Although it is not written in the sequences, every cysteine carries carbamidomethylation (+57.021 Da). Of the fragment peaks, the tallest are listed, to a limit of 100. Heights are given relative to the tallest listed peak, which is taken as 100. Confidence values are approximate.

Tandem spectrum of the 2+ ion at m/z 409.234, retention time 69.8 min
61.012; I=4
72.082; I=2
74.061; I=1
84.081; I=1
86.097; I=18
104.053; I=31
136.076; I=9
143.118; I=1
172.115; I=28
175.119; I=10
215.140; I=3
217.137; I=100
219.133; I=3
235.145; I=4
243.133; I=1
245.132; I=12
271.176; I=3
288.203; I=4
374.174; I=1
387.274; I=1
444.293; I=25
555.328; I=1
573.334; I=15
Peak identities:
175.119 y1 +R
288.203 y2 +I
387.274 y3 +V
444.293 y4 +G
573.334 y5 +E
245.132 b2 +ML
374.174 b3 +E
271.176 y2-NH3
555.328 y5-H2O
217.137 a2
215.140 internal LE-CO
243.133 internal LE
72.082 imm(V)
86.097 imm(L/I)
104.053 imm(M)
Assignment: MLEGVIR (confidence 0.99)
Elemental formula: C35H64N10O10S
Monoisotopic mass: 816.4528 Da
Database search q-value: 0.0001
Source protein: Large ribosomal subunit protein bL25 (rplY, P56078)
Location: 1-7
Species: Helicobacter pylori
Precursor neutral mass: 816.453 Da
Residues the ladder does not order: M1-L2

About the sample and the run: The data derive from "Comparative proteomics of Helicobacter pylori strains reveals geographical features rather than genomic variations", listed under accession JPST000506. Sample details: organism: Helicobacter pylori. The proteins underwent trypsin digestion.